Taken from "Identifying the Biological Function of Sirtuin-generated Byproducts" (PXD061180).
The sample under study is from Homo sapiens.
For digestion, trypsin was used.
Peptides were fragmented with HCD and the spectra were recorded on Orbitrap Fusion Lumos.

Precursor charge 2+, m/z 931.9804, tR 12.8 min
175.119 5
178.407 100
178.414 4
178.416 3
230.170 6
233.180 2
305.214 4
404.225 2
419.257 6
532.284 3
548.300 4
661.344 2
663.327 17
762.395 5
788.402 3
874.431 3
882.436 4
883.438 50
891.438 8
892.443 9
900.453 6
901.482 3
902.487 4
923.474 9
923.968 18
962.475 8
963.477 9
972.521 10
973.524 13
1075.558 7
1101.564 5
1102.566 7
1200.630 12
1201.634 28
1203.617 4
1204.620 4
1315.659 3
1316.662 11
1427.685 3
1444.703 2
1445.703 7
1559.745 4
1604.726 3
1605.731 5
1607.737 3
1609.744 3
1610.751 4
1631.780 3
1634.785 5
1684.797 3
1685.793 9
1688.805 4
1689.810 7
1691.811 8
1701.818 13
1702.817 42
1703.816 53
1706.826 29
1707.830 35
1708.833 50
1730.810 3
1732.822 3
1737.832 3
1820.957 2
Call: (tmtpro)-NEDVEALQQQQTR [high]
PTMs: a TMTpro tag on the N-terminus
Chemical formula: C70[13C]7H128N22[15N]2O29
Calculated mass: 1861.9455 Da
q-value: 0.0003
Protein match: RILP-like protein 1 (RILPL1, Q5EBL4)
Taxon: Homo sapiens
Precursor neutral mass: 1861.946 Da
Fragment matches:
y1	175.12
tag ion	305.21
y3	404.23
b1	419.26
y4	532.28
b2	548.30
b3	663.33
b4	762.40
y6	788.40
b5	891.44
b5 M+1	892.44
y7	901.48
precursor-NH3 2+	923.47
precursor-NH3 2+ M+1	923.97
b6	962.48
b6 M+1	963.48
y8	972.52
b7	1075.56
y9	1101.56
y10	1200.63
b8	1203.62
b8 M+1	1204.62
y11	1315.66
y12-NH3	1427.69
y12	1444.70